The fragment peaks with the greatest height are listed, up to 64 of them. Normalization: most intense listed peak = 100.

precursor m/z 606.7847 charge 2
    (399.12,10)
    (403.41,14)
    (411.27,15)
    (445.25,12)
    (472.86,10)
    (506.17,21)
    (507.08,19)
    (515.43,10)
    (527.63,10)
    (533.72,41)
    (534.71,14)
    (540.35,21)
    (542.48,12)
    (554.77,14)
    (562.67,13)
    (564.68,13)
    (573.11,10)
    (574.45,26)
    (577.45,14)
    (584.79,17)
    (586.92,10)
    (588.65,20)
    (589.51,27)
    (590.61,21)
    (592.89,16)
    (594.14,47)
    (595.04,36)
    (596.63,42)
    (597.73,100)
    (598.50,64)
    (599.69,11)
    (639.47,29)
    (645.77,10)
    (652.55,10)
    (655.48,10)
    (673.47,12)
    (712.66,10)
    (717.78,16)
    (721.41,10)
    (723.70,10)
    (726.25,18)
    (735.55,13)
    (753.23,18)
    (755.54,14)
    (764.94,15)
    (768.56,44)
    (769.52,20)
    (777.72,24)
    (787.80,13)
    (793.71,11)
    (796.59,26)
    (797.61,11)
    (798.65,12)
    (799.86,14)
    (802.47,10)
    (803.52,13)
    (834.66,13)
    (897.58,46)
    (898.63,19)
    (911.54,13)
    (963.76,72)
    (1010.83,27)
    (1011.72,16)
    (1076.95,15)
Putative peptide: DSLEEVETYK
Probability: 99%
Modified residues: none
Chemical formula: C52H81N11O22
Monoisotopic mass: 1211.5558 Da
Error: -0.8 ppm
Explained intensity: 31%
Source protein: Uncharacterized protein (SELMODRAFT_425597, D8STM0)
Position in protein: 305-314
Species: Selaginella moellendorffii
Residues whose order the peaks leave open: D1-S2, T8-K10
Peaks accounted for:
411.27,y3
540.35,y4
639.47,y5
768.56,y6
897.58,y7
1010.83,y8
445.25,b4
574.45,b5
673.47,b6
802.47,b7
655.48,b6-H2O
597.73,precursor-H2O(2+)
769.52,y6+i
898.63,y7+i
1011.72,y8+i

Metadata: Organism(s): Selaginella moellendorffii. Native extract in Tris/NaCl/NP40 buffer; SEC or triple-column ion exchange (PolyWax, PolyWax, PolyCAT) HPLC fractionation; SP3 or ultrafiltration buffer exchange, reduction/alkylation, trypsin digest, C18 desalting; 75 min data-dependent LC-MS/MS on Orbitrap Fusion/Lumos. Protein digestion was performed with trypsin. Acquired on Orbitrap Fusion Lumos. The fragment scans are low resolution (about ±0.5 m/z).